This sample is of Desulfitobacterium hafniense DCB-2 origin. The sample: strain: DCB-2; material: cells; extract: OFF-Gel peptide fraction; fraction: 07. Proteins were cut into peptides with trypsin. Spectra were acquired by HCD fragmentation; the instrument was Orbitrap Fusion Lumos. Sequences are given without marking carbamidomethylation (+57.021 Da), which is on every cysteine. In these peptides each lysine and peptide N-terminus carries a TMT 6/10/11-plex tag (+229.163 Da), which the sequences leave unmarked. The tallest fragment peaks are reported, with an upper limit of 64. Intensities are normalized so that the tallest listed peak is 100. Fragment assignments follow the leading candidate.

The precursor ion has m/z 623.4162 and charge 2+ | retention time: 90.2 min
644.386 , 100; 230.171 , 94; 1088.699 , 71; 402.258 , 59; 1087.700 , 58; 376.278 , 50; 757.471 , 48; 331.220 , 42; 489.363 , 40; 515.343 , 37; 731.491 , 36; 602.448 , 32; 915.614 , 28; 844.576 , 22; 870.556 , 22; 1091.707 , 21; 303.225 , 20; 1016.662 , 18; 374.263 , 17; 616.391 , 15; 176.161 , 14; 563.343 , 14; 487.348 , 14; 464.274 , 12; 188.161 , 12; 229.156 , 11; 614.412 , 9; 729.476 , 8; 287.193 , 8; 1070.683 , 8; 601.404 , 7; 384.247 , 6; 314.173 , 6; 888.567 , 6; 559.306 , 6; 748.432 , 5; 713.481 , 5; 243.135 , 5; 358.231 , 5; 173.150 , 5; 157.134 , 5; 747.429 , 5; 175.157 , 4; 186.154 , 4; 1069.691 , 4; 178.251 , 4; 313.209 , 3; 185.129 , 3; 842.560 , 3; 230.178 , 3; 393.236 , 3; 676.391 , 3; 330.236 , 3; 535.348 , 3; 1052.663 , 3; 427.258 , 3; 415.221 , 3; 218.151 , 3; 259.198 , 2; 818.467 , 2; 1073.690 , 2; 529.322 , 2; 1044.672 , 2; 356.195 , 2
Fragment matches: int(AI-CO) = 157.134, int(AI) = 185.129, intact tag = 230.171, int(IE) = 243.135, a1 = 303.225, int(AIE) = 314.173, b1 = 331.220, a2 = 374.263, y1 = 376.278, b2-H2O = 384.247, b2 = 402.258, int(AIEI) = 427.258, a3 = 487.348, y2 = 489.363, b3 = 515.343, y3 = 602.448, p-H2O^2+ = 614.412, a4 = 616.391, b4 = 644.386, y4-H2O = 713.481, a5 = 729.476, y4 = 731.491, b5 = 757.471, a6 = 842.560, y5 = 844.576, b6 = 870.556, y6 = 915.614
Peptide candidates:
* TAIEILK	99%
Modifications: only the fixed ones; Theoretical neutral mass: 1244.8110 Da; Mass error: +5.5 ppm; Explained intensity: 68%; Backbone bonds with an ion: 6 of 6; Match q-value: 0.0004; Protein's organism: Desulfitobacterium hafniense; Order not shown by the fragments: none